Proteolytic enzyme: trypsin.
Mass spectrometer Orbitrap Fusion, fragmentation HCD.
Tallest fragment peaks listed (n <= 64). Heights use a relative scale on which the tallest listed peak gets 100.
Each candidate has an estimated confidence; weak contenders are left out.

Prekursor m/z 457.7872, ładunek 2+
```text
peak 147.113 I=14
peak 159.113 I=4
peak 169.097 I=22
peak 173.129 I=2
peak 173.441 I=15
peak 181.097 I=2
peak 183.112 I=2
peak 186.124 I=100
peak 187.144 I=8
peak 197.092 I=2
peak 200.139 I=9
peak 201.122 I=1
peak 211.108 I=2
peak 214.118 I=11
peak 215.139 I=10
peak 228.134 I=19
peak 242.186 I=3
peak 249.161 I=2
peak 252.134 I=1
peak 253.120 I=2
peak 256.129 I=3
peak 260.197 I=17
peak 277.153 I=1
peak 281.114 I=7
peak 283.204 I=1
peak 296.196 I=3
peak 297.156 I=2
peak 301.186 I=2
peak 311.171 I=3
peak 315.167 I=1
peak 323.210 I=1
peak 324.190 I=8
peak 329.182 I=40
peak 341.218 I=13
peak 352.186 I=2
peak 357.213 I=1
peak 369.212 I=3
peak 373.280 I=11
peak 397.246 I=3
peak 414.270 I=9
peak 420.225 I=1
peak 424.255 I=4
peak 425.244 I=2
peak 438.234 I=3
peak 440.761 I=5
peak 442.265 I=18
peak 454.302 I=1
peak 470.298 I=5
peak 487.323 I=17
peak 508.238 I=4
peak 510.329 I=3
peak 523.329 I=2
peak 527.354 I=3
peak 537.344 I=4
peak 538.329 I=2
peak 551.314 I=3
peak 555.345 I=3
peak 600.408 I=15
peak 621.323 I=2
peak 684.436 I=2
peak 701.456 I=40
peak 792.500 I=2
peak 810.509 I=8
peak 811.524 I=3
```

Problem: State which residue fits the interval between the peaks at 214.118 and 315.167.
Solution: The residue mass of threonine (T) is 101.048, which matches the gap of 101.049.

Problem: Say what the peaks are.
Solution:
  147.113 y1
  173.129 internal VT-CO
  183.112 internal VT-H2O
  186.124 a2
  187.144 internal TL-CO
  197.092 b2-NH3
  200.139 internal LN-CO
  201.122 internal VT
  214.118 b2
  215.139 internal TL
  228.134 internal LN
  242.186 y2-H2O
  260.197 y2
  297.156 b3-H2O
  311.171 internal TLN-H2O
  315.167 b3
  329.182 internal TLN
  341.218 internal LNL
  373.280 y3
  442.265 internal TLNL
  454.302 internal LNLL
  470.298 y4-NH3
  487.323 y4
  600.408 y5
  684.436 y6-NH3
  701.456 y6

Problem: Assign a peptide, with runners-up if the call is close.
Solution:
* NVTLNLLK	99%

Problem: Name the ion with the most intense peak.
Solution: Peak m/z 186.124 -> a2: the first 2 residues (NV), charge 1+, minus CO.

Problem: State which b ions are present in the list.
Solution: b2 and b3.

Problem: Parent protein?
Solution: Methionine synthase (CD630_35960, Q181J6), residues 606 to 613.